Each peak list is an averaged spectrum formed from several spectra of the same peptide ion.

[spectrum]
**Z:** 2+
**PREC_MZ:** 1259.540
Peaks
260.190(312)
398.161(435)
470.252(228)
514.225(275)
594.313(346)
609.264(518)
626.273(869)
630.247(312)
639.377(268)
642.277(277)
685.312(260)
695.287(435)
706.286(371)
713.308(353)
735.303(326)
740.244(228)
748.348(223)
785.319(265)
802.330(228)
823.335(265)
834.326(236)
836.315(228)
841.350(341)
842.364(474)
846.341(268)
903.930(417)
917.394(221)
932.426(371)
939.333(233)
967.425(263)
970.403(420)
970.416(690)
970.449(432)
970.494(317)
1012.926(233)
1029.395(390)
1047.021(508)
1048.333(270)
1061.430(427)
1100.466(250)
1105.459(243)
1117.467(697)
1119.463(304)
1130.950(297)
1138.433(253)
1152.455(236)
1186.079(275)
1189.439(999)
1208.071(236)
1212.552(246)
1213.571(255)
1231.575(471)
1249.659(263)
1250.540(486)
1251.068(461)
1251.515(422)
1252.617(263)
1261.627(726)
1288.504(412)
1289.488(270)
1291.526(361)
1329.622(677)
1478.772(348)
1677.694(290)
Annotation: y2 (260.190) | b3 (398.161) | y5 (594.313) | b5 (626.273) | a6 (685.312) | b6-H2O (695.287) | b6 (713.308) | b7-H2O (823.335) | b7 (841.350) | b8 (970.416) | y8 (1029.395) | b9-NH3 (1100.466) | b9 (1117.467) | y9 (1189.439) | b10-H2O (1212.552) | b10-NH3 (1213.571) | parent-H2O²⁺ (1250.540) | y10 (1288.504) | y10+i (1289.488) | b11 (1329.622) | y13 (1677.694)
Peptide call: FYSVESQEFIVC[Carbamidomethyl]C[Carbamidomethyl]DC[Carbamidomethyl]GNYLK
Conf.: very strong, 99%
Not ruled out: none in contention
Modifications: carbamidomethylation on C12, carbamidomethylation on C13 and carbamidomethylation on C15
Calculated mass: 2517.0651 Da
Explained intensity: 40%
Residues whose order the peaks leave open: F1-S3, V4-E5, C13-C15, G16-Y18, L19-K20

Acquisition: The sample was taken from Zea mays. The fragmentation method was CID.